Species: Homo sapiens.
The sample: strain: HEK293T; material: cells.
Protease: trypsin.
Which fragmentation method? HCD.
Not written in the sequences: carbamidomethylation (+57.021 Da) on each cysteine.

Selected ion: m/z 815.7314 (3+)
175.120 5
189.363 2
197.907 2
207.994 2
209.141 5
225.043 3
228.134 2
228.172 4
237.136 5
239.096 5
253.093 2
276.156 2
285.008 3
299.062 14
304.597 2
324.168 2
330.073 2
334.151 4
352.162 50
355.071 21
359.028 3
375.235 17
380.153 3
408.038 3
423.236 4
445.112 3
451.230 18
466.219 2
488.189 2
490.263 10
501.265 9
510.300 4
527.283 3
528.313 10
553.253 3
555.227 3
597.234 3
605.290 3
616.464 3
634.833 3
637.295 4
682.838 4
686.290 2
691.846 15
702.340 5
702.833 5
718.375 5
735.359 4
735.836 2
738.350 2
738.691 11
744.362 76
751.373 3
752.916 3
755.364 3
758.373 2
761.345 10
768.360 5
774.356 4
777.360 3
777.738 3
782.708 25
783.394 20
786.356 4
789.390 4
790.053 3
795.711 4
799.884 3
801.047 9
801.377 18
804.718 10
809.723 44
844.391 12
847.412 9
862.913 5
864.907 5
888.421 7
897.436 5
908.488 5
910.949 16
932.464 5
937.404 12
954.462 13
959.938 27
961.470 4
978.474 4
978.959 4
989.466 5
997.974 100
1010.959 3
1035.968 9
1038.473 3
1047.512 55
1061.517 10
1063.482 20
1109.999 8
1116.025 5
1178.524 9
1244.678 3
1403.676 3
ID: VDHVSNYRAPKDSEEIDDVTR - high
Modifications: none
Elemental formula: C102H161N31O39
Monoisotopic mass: 2444.1568 Da
Explained intensity: 59%
Backbone bonds with an ion: 16 of 20
Source protein: RNA-binding motif protein, X-linked 2 (RBMX2, Q9Y388)
Position in protein: 109-129
Organism: Homo sapiens
Stretches of unproven order: Y7-A9, P10-K11, V19-T20
Identified fragments: 997.974 y17++, 744.362 y19+++, 1047.512 y18++, 352.162 b3+, 809.723 prec-H2O+++, 782.708 y20+++, 1063.482 y9+, 451.230 b4+, 375.235 y3+, 691.846 b12++, 954.462 y16++, 490.263 y4+, 1035.968 b18++, 1178.524 y10+, 847.412 y7+, 888.421 y15-H2O++, 702.340 y12++, 209.141 HV-CO internal, 1116.025 y19++, 989.466 y17-NH3++, 897.436 y15++, 175.120 y1+, 237.136 HV internal, 718.375 y6+, 423.236 a4+, 735.359 b13++, 682.838 b12-H2O++, 978.474 b17++, 334.151 b3-H2O+, 605.290 y5+, 1403.676 y12+, 799.884 b14++, 253.093 DH internal, 324.168 a3+